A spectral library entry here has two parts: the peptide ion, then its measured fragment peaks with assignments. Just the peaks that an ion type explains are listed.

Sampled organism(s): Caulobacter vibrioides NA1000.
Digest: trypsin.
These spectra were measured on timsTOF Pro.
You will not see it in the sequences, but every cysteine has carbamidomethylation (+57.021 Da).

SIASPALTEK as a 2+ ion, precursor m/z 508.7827
• [201.122:1] <b2>
• [272.158:4] <b3>
• [276.153:1] <y2>
• [282.178:1] <int(PAL)>
• [327.163:2] <int(ASPA)>
• [341.177:1] <b4-H2O>
• [359.190:2] <b4>
• [369.212:2] <int(IASP)>
• [373.210:1] <y7²⁺>
• [377.199:9] <y3>
• [472.280:1] <y4-H2O>
• [490.282:5] <y4>
• [500.276:1] <parent-NH3²⁺>
• [512.270:2] <int(PALTE)>
• [561.324:4] <y5>
• [640.364:2] <b7>
• [658.374:53] <y6>
• [727.400:4] <y7-H2O>
• [745.406:29] <y7>
• [798.433:10] <y8-H2O>
• [816.443:100] <y8>
Match confidence: 99%

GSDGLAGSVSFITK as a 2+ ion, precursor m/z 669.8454
• [242.074:6] <b3-H2O>
• [248.156:6] <y2>
• [361.241:5] <y3>
• [402.199:29] <a5>
• [412.179:4] <b5-H2O>
• [430.192:28] <b5>
• [483.214:8] <b6-H2O>
• [508.310:10] <y4>
• [511.802:6] <y10²⁺>
• [558.246:5] <b7>
• [595.345:9] <y5>
• [641.334:4] <y13²⁺>
• [660.841:4] <parent-H2O²⁺>
• [661.338:4] <parent-NH3²⁺>
• [694.409:8] <y6>
• [744.351:4] <b9>
• [781.449:6] <y7>
• [838.459:79] <y8>
• [909.502:100] <y9>
• [960.435:4] <b11-H2O>
• [1338.687:23] <parent>
Match confidence: 99%

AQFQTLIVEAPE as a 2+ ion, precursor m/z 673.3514
• [229.117:46] <int(VE)>
• [245.110:100] <y2>
• [316.153:42] <y3>
• [347.166:8] <b3>
• [404.192:13] <int(QFQ)>
• [445.198:9] <y4>
• [475.234:8] <b4>
• [490.264:9] <int(FQTL)>
• [544.260:31] <y5>
• [558.262:9] <b5-H2O>
• [576.281:24] <b5>
• [671.352:14] <b6-H2O>
• [689.355:60] <b6>
• [784.430:11] <b7-H2O>
• [802.442:30] <b7>
• [901.501:26] <b8>
• [1012.544:17] <b9-H2O>
• [1030.560:14] <b9>
• [1083.585:10] <b10-H2O>
• [1101.584:9] <b10>
Match confidence: 99%

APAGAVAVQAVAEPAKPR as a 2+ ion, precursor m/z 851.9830
• [368.190:1] <b5>
• [467.257:7] <b6>
• [533.804:1] <y10²⁺>
• [538.295:2] <b7>
• [568.352:9] <y5>
• [609.369:2] <a8>
• [619.350:2] <b8-H2O>
• [637.363:2] <b8>
• [768.431:2] <y7>
• [816.463:4] <y17²⁺>
• [836.462:1] <b10>
• [867.498:3] <y8>
• [938.542:5] <y9>
• [1066.597:7] <y10>
• [1335.779:1] <y13>
• [1463.832:6] <y15>
• [1702.956:100] <parent>
Match confidence: 98%